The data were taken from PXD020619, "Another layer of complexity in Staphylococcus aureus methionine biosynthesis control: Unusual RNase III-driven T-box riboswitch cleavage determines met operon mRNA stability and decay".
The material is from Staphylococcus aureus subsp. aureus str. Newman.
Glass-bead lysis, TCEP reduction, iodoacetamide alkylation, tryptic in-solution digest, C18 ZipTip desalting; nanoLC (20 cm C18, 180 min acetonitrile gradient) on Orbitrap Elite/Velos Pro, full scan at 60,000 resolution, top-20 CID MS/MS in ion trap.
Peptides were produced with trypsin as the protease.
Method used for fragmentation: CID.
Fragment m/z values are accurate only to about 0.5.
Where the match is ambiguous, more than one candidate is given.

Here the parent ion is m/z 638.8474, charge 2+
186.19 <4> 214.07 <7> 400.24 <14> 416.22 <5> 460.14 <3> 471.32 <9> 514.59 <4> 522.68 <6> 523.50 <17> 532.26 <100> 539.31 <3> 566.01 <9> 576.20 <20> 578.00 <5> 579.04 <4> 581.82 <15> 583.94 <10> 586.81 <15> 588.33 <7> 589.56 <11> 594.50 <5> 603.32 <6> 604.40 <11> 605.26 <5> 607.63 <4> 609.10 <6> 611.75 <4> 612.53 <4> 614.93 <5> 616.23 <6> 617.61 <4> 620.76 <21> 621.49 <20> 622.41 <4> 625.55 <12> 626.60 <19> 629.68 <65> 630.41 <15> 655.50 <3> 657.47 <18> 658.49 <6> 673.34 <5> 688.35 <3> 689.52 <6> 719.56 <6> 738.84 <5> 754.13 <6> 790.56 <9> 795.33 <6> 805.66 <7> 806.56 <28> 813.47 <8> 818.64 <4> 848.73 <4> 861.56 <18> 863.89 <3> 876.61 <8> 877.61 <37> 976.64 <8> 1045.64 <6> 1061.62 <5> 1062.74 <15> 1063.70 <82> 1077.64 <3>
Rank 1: NVWASDIEAK(+8)K(+8) (99%)
Modifications: a heavy SILAC label on K10 and a heavy SILAC label on K11; Elemental formula: C44[13C]12H89N11[15N]4O18; Monoisotopic mass: 1275.6794 Da; Mass error: +0.7 ppm; Explained intensity: 52%; Cleavages seen: 6 of 10; Taxon: Staphylococcus aureus; Measured neutral mass: 1275.680 Da
Fragment matches:
186.19 <4> [a2] 214.07 <7> [b2] 400.24 <14> [b3] 416.22 <5> [unknown] 460.14 <3> [unknown] 471.32 <9> [b4] 514.59 <4> [unknown] 522.68 <6> [unknown] 523.50 <17> [y9-H2O^2+] 532.26 <100> [y9^2+] 539.31 <3> [unknown] 566.01 <9> [unknown] 576.20 <20> [unknown] 578.00 <5> [unknown] 579.04 <4> [unknown] 581.82 <15> [y10^2+] 583.94 <10> [unknown] 586.81 <15> [unknown] 588.33 <7> [unknown] 589.56 <11> [unknown] 594.50 <5> [unknown] 603.32 <6> [unknown] 604.40 <11> [y5] 605.26 <5> [y5 13C] 607.63 <4> [unknown] 609.10 <6> [unknown] 611.75 <4> [unknown] 612.53 <4> [unknown] 614.93 <5> [unknown] 616.23 <6> [unknown] 617.61 <4> [unknown] 620.76 <21> [unknown] 621.49 <20> [unknown] 622.41 <4> [unknown] 625.55 <12> [unknown] 626.60 <19> [unknown] 629.68 <65> [precursor-H2O^2+] 630.41 <15> [unknown] 655.50 <3> [b6-H2O] 657.47 <18> [unknown] 658.49 <6> [unknown] 673.34 <5> [b6] 688.35 <3> [unknown] 689.52 <6> [unknown] 719.56 <6> [y6] 738.84 <5> [unknown] 754.13 <6> [unknown] 790.56 <9> [unknown] 795.33 <6> [unknown] 805.66 <7> [unknown] 806.56 <28> [y7] 813.47 <8> [unknown] 818.64 <4> [unknown] 848.73 <4> [unknown] 861.56 <18> [unknown] 863.89 <3> [unknown] 876.61 <8> [unknown] 877.61 <37> [y8] 976.64 <8> [unknown] 1045.64 <6> [y9-H2O] 1061.62 <5> [unknown] 1062.74 <15> [unknown] 1063.70 <82> [y9] 1077.64 <3> [unknown]